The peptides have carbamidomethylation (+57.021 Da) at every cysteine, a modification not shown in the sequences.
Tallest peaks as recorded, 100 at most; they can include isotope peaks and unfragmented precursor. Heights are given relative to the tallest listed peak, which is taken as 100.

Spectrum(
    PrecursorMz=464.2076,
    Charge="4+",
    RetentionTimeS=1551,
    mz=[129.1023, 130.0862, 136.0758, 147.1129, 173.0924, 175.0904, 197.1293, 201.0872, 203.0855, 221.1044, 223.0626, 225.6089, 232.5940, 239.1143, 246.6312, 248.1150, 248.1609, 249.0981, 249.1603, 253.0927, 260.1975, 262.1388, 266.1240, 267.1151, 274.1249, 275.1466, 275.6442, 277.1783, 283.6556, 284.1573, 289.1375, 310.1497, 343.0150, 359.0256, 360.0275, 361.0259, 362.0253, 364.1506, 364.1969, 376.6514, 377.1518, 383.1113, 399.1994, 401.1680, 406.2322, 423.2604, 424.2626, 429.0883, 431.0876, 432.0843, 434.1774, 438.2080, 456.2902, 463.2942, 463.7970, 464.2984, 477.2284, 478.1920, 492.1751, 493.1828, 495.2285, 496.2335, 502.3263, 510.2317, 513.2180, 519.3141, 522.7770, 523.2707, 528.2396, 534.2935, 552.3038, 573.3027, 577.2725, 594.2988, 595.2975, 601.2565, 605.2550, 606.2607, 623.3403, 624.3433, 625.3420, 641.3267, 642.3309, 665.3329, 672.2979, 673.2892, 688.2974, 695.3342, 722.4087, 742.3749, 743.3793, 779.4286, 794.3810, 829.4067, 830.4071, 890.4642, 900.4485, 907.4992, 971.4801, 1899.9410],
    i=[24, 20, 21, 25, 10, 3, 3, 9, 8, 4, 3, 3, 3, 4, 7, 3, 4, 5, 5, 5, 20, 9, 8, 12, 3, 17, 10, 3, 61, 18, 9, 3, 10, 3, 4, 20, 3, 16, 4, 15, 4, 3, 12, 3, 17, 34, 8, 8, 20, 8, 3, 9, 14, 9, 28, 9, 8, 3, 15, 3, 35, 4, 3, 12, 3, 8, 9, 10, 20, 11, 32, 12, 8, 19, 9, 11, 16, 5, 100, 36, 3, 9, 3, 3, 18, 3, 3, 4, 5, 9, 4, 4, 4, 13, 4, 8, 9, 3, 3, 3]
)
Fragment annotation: y1 +K at 147.1129, y2 +D at 262.1388, y3 +H at 399.1994, y4 +E at 528.2396, y5 +I at 641.3267, y6 +T at 742.3749, y7 +S at 829.4067, y8 +A at 900.4485, y9 +A at 971.4801, b4 at 492.1751, b5 +L at 605.2550, b6++ +M[Oxidation] at 376.6514, b9++ +MAA at 513.2180, y1-H2O at 129.1023, y1-NH3 at 130.0862, y4-H2O at 510.2317, b6-CH4SO at 688.2974, b6++ isotope at 377.1518, b4 isotope at 493.1828, b5 isotope at 606.2607, y5 isotope at 642.3309, y6 isotope at 743.3793, y7 isotope at 830.4071
Likeliest peptide: HHGCLM[Oxidation]MAASTIEHDK (90%) or HHGCLMM[Oxidation]AASTIEHDK (5%)
The site of the modification is ambiguous.
Modified residues: oxidation on M6; Elemental formula: C75H120N24O25S3; Error: -0.3 ppm; Bond coverage: 12 of 15; Precursor neutral mass: 1852.801 Da; Order taken from the database: H1-C4

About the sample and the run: For digestion, trypsin was used.